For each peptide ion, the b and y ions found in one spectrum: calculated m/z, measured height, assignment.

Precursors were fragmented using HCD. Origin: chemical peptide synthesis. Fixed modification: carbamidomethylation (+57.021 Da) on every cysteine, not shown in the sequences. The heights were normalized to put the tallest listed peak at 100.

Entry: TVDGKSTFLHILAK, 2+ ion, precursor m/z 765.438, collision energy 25
147.113 21 <y(1)>
201.123 16 <b(2)>
218.150 19 <y(2)>
316.150 10 <b(3)>
331.234 29 <y(3)>
444.318 12 <y(4)>
501.267 12 <b(5)>
543.783 23 <b(10)++>
579.356 6 <y(10)++>
581.377 15 <y(5)>
588.299 7 <b(6)>
600.325 24 <b(11)++>
607.866 45 <y(11)++>
656.867 32 <b(12)++>
665.380 100 <y(12)++>
692.385 36 <b(13)++>
694.461 8 <y(6)>
714.914 11 <y(13)++>
836.415 7 <b(8)>
841.529 14 <y(7)>
942.577 15 <y(8)>
949.499 9 <b(9)>
1029.609 67 <y(9)>
1086.558 12 <b(10)>
1199.642 25 <b(11)>
1214.726 8 <y(11)>
1312.726 9 <b(12)>
1329.753 23 <y(12)>

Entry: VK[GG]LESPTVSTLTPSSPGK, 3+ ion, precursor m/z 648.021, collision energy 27
147.113 8 <y(1)>
204.134 5 <y(2)>
286.656 10 <y(6)++>
301.187 29 <y(3)>
337.179 4 <y(7)++>
342.214 12 <b(2)>
384.716 6 <b(6)++>
388.219 7 <y(4)>
435.240 16 <b(7)++>
455.298 6 <b(3)>
475.251 7 <y(5)>
484.774 13 <b(8)++>
487.761 2 <y(10)++>
528.290 9 <b(9)++>
572.304 100 <y(6)>
578.814 2 <b(10)++>
584.340 8 <b(4)>
636.346 17 <y(13)++>
671.372 25 <b(5)>
673.352 93 <y(7)>
685.880 10 <b(12)++>
768.425 8 <b(6)>
786.436 40 <y(8)>
869.473 50 <b(7)>
887.483 23 <y(9)>
968.541 19 <b(8)>
974.515 41 <y(10)>
1055.573 7 <b(9)>
1073.584 5 <y(11)>
1156.621 5 <b(10)>

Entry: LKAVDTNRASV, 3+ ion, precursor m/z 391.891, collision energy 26
118.086 65 <y(1)>
205.118 41 <y(2)>
242.186 40 <b(2)>
264.163 17 <b(5)++>
313.223 20 <b(3)>
314.687 7 <b(6)++>
324.177 6 <y(6)++>
412.292 11 <b(4)>
432.257 36 <y(4)>
449.759 25 <b(8)++>
485.277 30 <b(9)++>
527.319 30 <b(5)>
528.793 57 <b(10)++>
530.791 38 <y(10)++>
546.299 100 <y(5)>
647.347 44 <y(6)>
762.374 19 <y(7)>
861.442 6 <y(8)>

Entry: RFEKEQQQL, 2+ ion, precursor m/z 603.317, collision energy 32
132.102 8 <y(1)>
260.160 22 <y(2)>
304.177 25 <b(2)>
345.682 4 <b(5)++>
388.219 4 <y(3)>
409.711 22 <b(6)++>
433.219 100 <b(3)>
473.741 51 <b(7)++>
537.770 39 <b(8)++>
561.314 40 <b(4)>
690.357 51 <b(5)>
773.415 15 <y(6)>
818.416 76 <b(6)>
902.458 7 <y(7)>
946.474 70 <b(7)>

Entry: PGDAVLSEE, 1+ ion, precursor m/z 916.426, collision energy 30
155.081 3 <b(2)>
270.108 61 <b(3)>
341.146 100 <b(4)>
364.135 4 <y(3)>
440.214 93 <b(5)>
553.298 34 <b(6)>
640.330 11 <b(7)>
769.373 8 <b(8)>

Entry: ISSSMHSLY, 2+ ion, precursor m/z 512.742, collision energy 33
182.081 86 <y(1)>
201.123 57 <b(2)>
295.165 8 <y(2)>
519.256 37 <y(4)>
643.287 28 <b(6)>
650.297 14 <y(5)>
730.319 46 <b(7)>
737.329 15 <y(6)>
824.361 52 <y(7)>
911.393 100 <y(8)>

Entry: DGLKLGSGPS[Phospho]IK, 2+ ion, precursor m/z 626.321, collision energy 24
147.113 18 <y(1)>
260.197 13 <y(2)>
286.140 6 <b(3)>
414.235 10 <b(4)>
483.755 19 <y(9)++>
524.248 5 <y(4)>
527.319 25 <b(5)>
540.297 6 <y(10)++>
568.807 100 <y(11)++>
581.269 10 <y(5)>
584.340 7 <b(6)>
668.302 7 <y(6)>
671.372 5 <b(7)>
725.323 37 <y(7)>
728.394 4 <b(8)>
838.407 35 <y(8)>
966.502 9 <y(9)>
992.445 5 <b(10)>
1105.529 8 <b(11)>

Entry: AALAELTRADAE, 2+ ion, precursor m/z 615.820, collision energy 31
143.081 22 <b(2)>
148.060 23 <y(1)>
219.098 19 <y(2)>
256.166 70 <b(3)>
327.203 21 <b(4)>
334.124 2 <y(3)>
405.162 3 <y(4)>
413.743 1 <b(8)++>
452.722 1 <y(8)++>
456.245 14 <b(5)>
506.775 4 <b(10)++>
544.783 5 <y(10)++>
561.263 19 <y(5)>
569.329 5 <b(6)>
662.310 58 <y(6)>
670.377 2 <b(7)>
775.394 68 <y(7)>
826.478 10 <b(8)>
897.515 6 <b(9)>
904.437 97 <y(8)>
975.474 100 <y(9)>
1012.542 22 <b(10)>
1083.579 9 <b(11)>
1088.558 20 <y(10)>
1159.595 1 <y(11)>

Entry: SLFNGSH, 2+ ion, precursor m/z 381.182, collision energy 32
156.077 100 <y(1)>
201.123 27 <b(2)>
243.109 22 <y(2)>
300.130 33 <y(3)>
414.173 28 <y(4)>
561.242 46 <y(5)>

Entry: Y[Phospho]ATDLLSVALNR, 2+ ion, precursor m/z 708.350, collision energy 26
175.119 5 <y(1)>
289.162 13 <y(2)>
315.074 16 <b(2)>
402.246 18 <y(3)>
416.122 15 <b(3)>
473.283 58 <y(4)>
531.149 15 <b(4)>
551.317 3 <y(10)++>
572.352 24 <y(5)>
644.233 27 <b(5)>
659.383 100 <y(6)>
757.317 18 <b(6)>
772.468 62 <y(7)>
844.349 3 <b(7)>
885.552 22 <y(8)>
943.417 3 <b(8)>
1000.579 24 <y(9)>
1014.454 3 <b(9)>
1101.626 17 <y(10)>

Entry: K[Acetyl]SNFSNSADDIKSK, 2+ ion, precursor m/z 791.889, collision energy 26
147.113 4 <y(1)>
234.145 39 <y(2)>
258.145 45 <b(2)>
362.240 32 <y(3)>
372.188 49 <b(3)>
475.324 31 <y(4)>
519.256 46 <b(4)>
590.351 20 <y(5)>
606.288 13 <b(5)>
663.320 31 <y(12)++>
705.378 18 <y(6)>
706.836 16 <y(13)++>
718.836 4 <b(13)++>
720.331 7 <b(6)>
776.415 13 <y(7)>
863.447 31 <y(8)>
878.400 4 <b(8)>
977.490 37 <y(9)>
993.427 14 <b(9)>
1064.522 100 <y(10)>
1108.454 18 <b(10)>
1211.590 37 <y(11)>
1221.538 13 <b(11)>
1325.633 42 <y(12)>
1349.633 4 <b(12)>
1412.665 29 <y(13)>
1436.665 6 <b(13)>

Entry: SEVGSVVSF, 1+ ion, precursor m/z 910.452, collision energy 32
166.086 8 <y(1)>
217.082 100 <b(2)>
253.118 35 <y(2)>
316.150 65 <b(3)>
352.187 11 <y(3)>
373.172 46 <b(4)>
460.204 51 <b(5)>
559.272 38 <b(6)>
595.309 10 <y(6)>
658.341 7 <b(7)>

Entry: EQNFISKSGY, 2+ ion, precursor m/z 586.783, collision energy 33
182.081 51 <y(1)>
239.103 10 <y(2)>
258.108 55 <b(2)>
326.135 10 <y(3)>
372.151 9 <b(3)>
454.230 29 <y(4)>
496.246 3 <b(9)++>
519.220 4 <b(4)>
541.262 100 <y(5)>
654.346 52 <y(6)>
801.414 18 <y(7)>
915.457 18 <y(8)>

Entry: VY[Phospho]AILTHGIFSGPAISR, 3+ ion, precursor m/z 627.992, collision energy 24
175.119 5 <y(1)>
262.151 3 <y(2)>
272.166 16 <y(5)++>
300.677 3 <y(6)++>
343.105 39 <b(2)>
344.193 2 <y(7)++>
375.235 2 <y(3)>
414.142 17 <b(3)>
417.727 8 <y(8)++>
439.712 39 <b(7)++>
468.223 85 <b(8)++>
524.765 89 <b(9)++>
527.227 17 <b(4)>
543.325 32 <y(5)>
571.309 24 <y(11)++>
598.299 45 <b(10)++>
600.346 41 <y(6)>
621.833 25 <y(12)++>
640.311 6 <b(5)>
641.815 22 <b(11)++>
670.326 13 <b(12)++>
678.375 46 <y(13)++>
687.378 65 <y(7)>
734.917 24 <y(14)++>
741.358 5 <b(6)>
754.371 2 <b(14)++>
770.436 100 <y(15)++>
834.447 93 <y(8)>
878.417 3 <b(7)>
891.951 48 <y(16)++>
935.439 7 <b(8)>
947.531 12 <y(9)>
1004.552 39 <y(10)>
1048.523 15 <b(9)>
1195.591 5 <b(10)>